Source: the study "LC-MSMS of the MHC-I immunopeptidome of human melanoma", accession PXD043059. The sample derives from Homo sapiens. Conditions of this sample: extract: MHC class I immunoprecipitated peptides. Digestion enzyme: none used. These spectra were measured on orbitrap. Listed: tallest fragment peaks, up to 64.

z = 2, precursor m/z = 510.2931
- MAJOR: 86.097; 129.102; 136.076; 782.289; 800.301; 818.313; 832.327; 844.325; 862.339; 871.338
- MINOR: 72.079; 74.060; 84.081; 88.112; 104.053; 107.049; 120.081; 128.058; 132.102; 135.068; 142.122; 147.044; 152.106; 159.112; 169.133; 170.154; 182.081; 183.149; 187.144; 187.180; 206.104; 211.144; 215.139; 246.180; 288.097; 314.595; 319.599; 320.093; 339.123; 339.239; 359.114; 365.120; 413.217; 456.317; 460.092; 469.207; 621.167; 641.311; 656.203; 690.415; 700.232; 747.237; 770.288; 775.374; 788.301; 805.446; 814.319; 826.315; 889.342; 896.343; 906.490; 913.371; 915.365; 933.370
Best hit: LTDSFPLKV (99%)
Formula: C48H78N10O14; Monoisotopic mass: 1018.5699 Da; Cleavages seen: 5 of 8; From protein: Alpha-tocopherol transfer protein (TTPA, P49638); Protein's organism: Homo sapiens
Interpreted peaks: y_2+ = 246.180; y_4+ = 456.317; y_6+ = 690.415; y_7+ = 805.446; y_8+ = 906.490; b_2+ = 215.139; a_2+ = 187.144; internal PLK = 339.239; Imm-V = 72.079; Imm-T = 74.060; Imm-K-NH3 = 84.081; Imm-L/I = 86.097; Imm-F = 120.081